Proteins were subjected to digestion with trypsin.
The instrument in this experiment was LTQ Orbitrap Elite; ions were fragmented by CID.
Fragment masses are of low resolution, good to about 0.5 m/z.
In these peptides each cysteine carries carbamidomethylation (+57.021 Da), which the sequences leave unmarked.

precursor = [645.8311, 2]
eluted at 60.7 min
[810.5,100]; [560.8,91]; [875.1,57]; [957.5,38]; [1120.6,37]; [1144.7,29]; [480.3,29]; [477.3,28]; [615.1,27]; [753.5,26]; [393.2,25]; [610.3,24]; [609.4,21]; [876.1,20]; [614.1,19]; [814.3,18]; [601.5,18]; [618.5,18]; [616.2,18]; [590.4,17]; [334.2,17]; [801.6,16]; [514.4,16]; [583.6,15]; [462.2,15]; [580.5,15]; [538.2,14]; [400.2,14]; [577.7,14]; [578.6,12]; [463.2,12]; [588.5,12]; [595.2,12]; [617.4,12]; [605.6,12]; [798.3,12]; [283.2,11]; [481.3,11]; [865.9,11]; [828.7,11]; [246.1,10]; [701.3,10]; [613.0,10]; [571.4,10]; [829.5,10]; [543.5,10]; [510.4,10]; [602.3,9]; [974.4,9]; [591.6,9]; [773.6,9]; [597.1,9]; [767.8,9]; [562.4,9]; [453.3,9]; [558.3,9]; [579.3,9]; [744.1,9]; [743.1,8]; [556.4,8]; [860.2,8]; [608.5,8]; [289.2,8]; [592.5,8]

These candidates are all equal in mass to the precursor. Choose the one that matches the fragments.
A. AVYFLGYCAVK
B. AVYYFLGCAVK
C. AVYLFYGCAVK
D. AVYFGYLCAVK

AVYFGYLCAVK (D).

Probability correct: 99%
Peak annotations: 246.1 y2; 477.3 y4; 590.4 y5; 753.5 y6; 810.5 y7; 957.5 y8; 1120.6 y9; 560.8 y9^2; 334.2 b3; 481.3 b4; 701.3 b6; 974.4 b8; 1144.7 b10; 453.3 a4